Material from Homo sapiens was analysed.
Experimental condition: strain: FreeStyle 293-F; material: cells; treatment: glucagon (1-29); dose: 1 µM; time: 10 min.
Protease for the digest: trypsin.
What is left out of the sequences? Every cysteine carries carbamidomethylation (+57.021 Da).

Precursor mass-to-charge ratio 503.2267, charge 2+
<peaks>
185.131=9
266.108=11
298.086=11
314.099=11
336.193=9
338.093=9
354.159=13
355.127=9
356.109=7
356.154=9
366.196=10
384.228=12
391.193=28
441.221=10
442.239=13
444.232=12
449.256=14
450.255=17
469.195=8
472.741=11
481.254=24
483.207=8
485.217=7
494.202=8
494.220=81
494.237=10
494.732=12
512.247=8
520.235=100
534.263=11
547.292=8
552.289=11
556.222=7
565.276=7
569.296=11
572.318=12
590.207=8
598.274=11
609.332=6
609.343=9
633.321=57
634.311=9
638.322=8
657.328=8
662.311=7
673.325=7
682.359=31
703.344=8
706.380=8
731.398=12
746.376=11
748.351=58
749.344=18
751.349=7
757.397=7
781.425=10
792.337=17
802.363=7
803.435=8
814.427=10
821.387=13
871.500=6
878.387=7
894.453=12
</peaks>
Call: QEDLESER (99%)
Monoisotopic mass: 1004.4411 Da | Mass error: -2.2 ppm | Matched intensity: 37% | Backbone bonds with an ion: 4 of 7 | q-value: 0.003 | Neutral mass: 1004.439 Da | Cleavage: one end was not made by the enzyme
Annotation: 355.13 = b3-H2O+, 356.11 = b3-NH3+, 391.19 = y3+, 469.20 = b4-NH3+, 494.22 = prec-H2O++, 520.24 = y4+, 633.32 = y5+, 748.35 = y6+